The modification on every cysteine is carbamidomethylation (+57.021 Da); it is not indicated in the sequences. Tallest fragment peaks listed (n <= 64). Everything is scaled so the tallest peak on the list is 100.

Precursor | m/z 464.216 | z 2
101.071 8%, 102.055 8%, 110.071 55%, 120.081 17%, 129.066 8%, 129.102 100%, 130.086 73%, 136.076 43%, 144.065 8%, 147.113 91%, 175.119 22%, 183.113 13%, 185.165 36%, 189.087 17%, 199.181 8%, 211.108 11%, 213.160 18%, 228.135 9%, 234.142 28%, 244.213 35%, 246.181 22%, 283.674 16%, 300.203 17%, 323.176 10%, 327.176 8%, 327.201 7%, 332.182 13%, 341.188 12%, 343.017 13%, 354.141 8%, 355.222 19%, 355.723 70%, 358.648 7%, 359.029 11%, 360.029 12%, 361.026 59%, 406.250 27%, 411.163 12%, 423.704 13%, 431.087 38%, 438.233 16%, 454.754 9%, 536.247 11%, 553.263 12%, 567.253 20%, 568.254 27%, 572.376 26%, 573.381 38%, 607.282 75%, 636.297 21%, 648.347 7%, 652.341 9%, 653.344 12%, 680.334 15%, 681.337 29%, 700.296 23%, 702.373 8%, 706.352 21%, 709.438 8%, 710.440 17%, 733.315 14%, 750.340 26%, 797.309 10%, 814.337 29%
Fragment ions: y1 = 147.113, y2 = 234.142, y4 = 438.233, y5 = 553.263, y6 = 700.296, y7 = 814.337, b2 = 228.135, y1-H2O = 129.102, y1-NH3 = 130.086, y6-CH4SO = 636.297, y7-CH4SO = 750.340, y7-NH3 = 797.309, b2-NH3 = 211.108, F immonium = 120.081
Match: LNM(ox)DGFSK, firm, 99%
Modifications: oxidation on M3; Chemical formula: C39H62N10O14S; Monoisotopic mass: 926.4168 Da; Share of listed intensity explained: 31%; Source protein: Exocyst complex component sec10, putative (EHI_099810, C4M6G1); Organism: Entamoeba histolytica
Probably mixed in: DTHGVGLVK, charge 2, m/z 463.26; its peaks: y2 = 246.181, b3 = 354.141, b4 = 411.163, b6 = 567.253, y6 = 572.376, b7 = 680.334, y7 = 709.438

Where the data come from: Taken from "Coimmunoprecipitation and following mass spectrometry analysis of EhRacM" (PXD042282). Species sampled: Entamoeba histolytica HM-1:IMSS. Sample conditions: strain: HM-1:IMSS; material: trophozoites; genotype: HA-EhRacM overexpression; treatment: DSP crosslinking; medium: BIS medium; extract: anti-HA co-immunoprecipitation eluate. Peptides were produced with trypsin as the protease. Which instrument? Orbitrap Fusion Lumos.